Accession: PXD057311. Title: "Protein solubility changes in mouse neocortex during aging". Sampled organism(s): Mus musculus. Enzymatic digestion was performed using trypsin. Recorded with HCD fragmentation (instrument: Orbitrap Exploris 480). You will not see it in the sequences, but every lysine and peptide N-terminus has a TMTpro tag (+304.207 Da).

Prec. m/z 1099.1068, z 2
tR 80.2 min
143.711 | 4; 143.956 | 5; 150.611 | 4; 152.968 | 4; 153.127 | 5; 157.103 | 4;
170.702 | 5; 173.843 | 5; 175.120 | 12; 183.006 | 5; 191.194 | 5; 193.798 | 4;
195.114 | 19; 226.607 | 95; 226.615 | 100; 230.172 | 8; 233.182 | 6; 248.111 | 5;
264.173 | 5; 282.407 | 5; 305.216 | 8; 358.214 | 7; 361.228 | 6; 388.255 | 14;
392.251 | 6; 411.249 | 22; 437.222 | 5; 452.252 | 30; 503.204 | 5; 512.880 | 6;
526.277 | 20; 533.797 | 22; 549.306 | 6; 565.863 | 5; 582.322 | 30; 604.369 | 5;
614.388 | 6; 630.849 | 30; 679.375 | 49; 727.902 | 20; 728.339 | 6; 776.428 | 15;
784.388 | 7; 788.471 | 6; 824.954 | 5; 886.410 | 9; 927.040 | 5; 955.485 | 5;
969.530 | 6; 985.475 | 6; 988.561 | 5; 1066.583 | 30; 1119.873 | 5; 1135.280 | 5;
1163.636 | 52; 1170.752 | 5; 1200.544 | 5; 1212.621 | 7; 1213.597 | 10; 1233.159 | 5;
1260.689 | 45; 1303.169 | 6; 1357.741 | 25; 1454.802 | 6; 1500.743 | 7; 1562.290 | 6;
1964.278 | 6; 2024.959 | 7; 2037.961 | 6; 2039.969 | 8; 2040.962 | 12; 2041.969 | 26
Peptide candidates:
1. M[Oxidation]PPPPPPPPPEEYK: 0.99
PTMs: oxidation on M1; Cleavages seen: 10 of 13; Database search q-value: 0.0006; Protein's organism: Mus musculus; Residues whose order the peaks leave open: P10-E12, Y13-K14
Fragment annotation: tag ion at 305.216, b1 at 452.252, b2 at 549.306, y7 2+ at 582.322, y2 at 614.388, y8 2+ at 630.849, y9 2+ at 679.375, y10 2+ at 727.902, y11 2+ at 776.428, y12 2+ at 824.954, y5 at 969.530, y6 at 1066.583, y7 at 1163.636, y8 at 1260.689, y9 at 1357.741, y10 at 1454.802